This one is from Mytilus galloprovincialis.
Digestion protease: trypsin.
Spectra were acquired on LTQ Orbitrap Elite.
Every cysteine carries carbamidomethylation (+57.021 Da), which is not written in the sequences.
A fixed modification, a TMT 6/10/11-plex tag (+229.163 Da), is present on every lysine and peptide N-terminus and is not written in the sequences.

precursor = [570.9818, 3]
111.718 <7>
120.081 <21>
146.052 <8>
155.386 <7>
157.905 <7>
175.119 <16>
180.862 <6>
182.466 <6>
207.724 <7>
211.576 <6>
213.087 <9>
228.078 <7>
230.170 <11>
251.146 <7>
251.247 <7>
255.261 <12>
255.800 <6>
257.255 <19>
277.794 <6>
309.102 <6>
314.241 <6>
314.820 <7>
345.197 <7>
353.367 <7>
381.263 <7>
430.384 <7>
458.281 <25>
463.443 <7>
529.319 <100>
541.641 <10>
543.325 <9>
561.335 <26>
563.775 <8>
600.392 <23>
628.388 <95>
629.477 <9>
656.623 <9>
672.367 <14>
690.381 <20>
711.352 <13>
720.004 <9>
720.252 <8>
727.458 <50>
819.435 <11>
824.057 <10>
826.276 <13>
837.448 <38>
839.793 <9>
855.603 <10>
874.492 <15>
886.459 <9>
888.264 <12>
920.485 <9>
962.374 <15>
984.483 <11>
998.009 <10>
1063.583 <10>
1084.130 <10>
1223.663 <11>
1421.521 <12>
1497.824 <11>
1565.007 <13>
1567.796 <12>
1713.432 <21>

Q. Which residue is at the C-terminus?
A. R (arginine).

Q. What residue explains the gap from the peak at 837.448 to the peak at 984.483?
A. A gap of 147.035 fits methionine (M) with oxidation, residue mass 147.035.

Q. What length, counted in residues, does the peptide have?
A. Peptide length = 13 residues.

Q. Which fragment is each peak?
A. 175.119 -> y1 +R, 561.335 -> y5, 690.381 -> y6 +E, 837.448 -> y7 +F, 984.483 -> y8 +M[Oxidation], 345.197 -> b1 +D, 458.281 -> b2 +L, 529.319 -> b3 +A, 628.388 -> b4 +V, 727.458 -> b5 +V, 874.492 -> b6 +M[Oxidation], 543.325 -> y5-H2O, 672.367 -> y6-H2O, 819.435 -> y7-H2O, 920.485 -> y8-CH4SO, 600.392 -> a4, 120.081 -> Imm-F, 230.170 -> tag ion

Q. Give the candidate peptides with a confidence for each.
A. DLAVVM[Oxidation]FETATLR, probability 99%